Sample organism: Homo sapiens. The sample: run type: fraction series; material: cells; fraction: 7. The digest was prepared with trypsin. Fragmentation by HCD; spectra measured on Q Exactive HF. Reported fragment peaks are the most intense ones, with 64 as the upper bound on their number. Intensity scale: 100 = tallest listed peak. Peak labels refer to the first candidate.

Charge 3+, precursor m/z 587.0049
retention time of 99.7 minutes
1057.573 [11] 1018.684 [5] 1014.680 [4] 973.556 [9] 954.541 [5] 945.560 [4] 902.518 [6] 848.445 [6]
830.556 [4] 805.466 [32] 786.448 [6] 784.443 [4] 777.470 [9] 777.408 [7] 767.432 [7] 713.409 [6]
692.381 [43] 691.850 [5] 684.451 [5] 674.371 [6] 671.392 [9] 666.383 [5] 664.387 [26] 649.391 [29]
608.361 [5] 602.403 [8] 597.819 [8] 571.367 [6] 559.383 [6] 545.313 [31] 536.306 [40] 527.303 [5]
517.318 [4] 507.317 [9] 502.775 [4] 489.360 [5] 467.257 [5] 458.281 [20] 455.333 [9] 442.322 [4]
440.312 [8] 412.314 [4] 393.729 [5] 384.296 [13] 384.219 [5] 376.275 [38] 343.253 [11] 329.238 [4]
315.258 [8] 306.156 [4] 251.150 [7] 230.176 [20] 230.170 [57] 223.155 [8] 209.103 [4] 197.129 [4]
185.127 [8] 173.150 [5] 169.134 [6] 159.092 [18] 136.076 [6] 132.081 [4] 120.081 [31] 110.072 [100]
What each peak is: 110.072 Imm-H; 120.081 Imm-F; 209.103 internal-AH; 223.155 internal-HL-CO; 230.170 tag ion; 251.150 internal-HL; 306.156 internal-PAH; 315.258 a1; 343.253 b1; 376.275 y1; 393.729 y4++; 458.281 b2; 517.318 a3; 527.303 b3-H2O; 536.306 y2; 545.313 b3; 649.391 y3; 664.387 a4; 674.371 b4-H2O; 692.381 b4; 777.470 a5; 786.448 y4; 805.466 b5; 902.518 b6; 945.560 a7; 954.541 y6; 973.556 b7
Best hit: (+229.16)-LDSFLPAHLC(+57.02)K(+229.16) (confidence 0.99)
Theoretical neutral mass: 1757.9904 Da
Precursor error: +1.4 ppm
Explained intensity: 69%
Bonds covered: 10 of 10
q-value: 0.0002
Order not shown by the fragments: none